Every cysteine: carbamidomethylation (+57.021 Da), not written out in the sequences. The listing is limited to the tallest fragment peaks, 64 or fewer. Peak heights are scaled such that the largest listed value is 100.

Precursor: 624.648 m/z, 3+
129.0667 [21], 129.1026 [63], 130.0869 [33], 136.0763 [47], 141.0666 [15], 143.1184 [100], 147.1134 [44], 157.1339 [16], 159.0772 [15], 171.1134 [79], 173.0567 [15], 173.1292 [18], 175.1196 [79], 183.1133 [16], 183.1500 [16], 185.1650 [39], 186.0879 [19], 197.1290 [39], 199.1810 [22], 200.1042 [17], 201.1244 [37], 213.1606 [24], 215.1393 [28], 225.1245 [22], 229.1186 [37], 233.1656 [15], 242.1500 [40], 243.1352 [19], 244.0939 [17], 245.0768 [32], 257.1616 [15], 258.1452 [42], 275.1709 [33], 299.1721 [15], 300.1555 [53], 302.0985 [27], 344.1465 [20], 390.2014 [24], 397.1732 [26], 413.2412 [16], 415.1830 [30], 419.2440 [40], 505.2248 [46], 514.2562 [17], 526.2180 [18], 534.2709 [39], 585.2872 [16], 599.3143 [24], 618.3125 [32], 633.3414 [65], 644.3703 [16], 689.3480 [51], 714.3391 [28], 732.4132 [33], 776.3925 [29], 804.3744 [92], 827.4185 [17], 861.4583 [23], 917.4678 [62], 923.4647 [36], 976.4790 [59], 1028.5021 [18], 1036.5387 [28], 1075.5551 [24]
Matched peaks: 129.1026 y1-H2O, 130.0869 y1-NH3, 143.1184 a2, 147.1134 y1, 171.1134 b2, 257.1616 y2-H2O, 258.1452 y2-NH3, 275.1709 y2, 300.1555 b3, 302.0985 int. GDE, 344.1465 int. IDD, 390.2014 y3, 413.2412 b4, 415.1830 int. ELGD, 505.2248 y4, 514.2562 y9-H2O²⁺, 585.2872 b6, 618.3125 y5, 689.3480 y6, 714.3391 b7, 804.3744 y7, 827.4185 b8, 917.4678 y8, 1028.5021 y9-NH3
ID: AVELGDELQIDAIDDQK, 0.99
Mods: none
Cleavages seen: 14 of 16
Protein match: Chromosome alignment-maintaining phosphoprotein 1 (CHAMP1, Q96JM3)
Position in protein: 575-591

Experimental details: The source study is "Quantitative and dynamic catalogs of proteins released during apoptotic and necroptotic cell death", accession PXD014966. The sample originates from Homo sapiens. Recorded for this sample: time: 7 h; method: label-free. The digestion used trypsin. Fragmentation technique: HCD.